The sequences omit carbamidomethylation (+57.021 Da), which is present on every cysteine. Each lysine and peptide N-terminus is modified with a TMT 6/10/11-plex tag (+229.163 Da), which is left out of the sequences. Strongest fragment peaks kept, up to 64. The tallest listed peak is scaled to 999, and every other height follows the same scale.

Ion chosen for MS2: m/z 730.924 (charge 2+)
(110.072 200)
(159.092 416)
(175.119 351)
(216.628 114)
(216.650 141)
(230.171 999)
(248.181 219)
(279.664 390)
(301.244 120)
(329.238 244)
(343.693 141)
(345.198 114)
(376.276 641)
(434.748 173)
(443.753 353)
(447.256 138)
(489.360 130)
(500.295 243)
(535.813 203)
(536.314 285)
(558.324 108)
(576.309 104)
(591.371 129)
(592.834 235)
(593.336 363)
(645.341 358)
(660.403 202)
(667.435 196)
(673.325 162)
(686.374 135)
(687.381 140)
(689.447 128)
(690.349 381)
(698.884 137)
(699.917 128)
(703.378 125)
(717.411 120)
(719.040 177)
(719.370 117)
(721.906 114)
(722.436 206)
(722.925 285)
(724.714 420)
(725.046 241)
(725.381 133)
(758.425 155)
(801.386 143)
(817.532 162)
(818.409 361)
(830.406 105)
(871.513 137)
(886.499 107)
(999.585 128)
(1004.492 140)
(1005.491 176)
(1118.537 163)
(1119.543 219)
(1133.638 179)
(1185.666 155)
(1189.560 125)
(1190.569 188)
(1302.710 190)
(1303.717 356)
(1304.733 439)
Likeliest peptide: DAEQVAELK
Estimated confidence: 0.90
Modified residues: only the fixed ones
Molecular formula: C58[13C]8H111N13[15N]2O21
Theoretical neutral mass: 1459.8288 Da
Intensity explained: 14%
Source protein: General vesicular transport factor p115 (Uso1, P41542)
Protein positions: 783-791
Taxon: Rattus norvegicus
Observed mass: 1459.833 Da
Stretches of unproven order: A2-V5, A6-E7
Matched peaks: 230.171 is cleaved tag | 345.198 is b1 | 376.276 is y1 | 489.360 is y2 | 689.447 is y4
Apparently also in the isolation window: RGDQVTLANWQNNSSLR/3 at m/z 730.05, with 175.119 is y1 | 558.324 is b3 | 576.309 is y5 | 818.409 is y7 | 886.499 is b6 | 999.585 is b7 | 1004.492 is y8 | 1118.537 is y9

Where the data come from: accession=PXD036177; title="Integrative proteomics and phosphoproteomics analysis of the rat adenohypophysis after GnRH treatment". The analysed material came from Rattus norvegicus. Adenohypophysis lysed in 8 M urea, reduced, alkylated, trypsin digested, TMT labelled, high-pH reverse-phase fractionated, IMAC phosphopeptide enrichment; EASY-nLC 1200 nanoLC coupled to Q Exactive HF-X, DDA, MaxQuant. Experimental condition: material: adenohypophysis; multiplexed conditions: negative control and GnRH (gonadorelin) treated. Proteins were cut into peptides with trypsin. The data were collected using HCD fragmentation.